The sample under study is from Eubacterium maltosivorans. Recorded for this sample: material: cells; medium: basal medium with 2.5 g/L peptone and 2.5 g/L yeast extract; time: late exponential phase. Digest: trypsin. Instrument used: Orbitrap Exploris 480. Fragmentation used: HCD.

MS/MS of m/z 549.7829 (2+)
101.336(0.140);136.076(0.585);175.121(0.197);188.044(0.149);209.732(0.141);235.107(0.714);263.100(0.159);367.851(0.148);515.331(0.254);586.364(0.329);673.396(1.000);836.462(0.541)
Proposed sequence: DFYSAILNR (confident, 99%)
Chemical formula: C50H75N13O15
Theoretical neutral mass: 1097.5506 Da
Error: +0.6 ppm
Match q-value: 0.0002
Protein match: Nitroreductase (CPZ25_017630, A0A4P9CBU8)
Position in protein: 4-12
Species: Eubacterium maltosivorans
Identified fragments: imm. Y 136.076, y1 175.121, a2 235.107, b2 263.100, y4 515.331, y5 586.364, y6 673.396, y7 836.462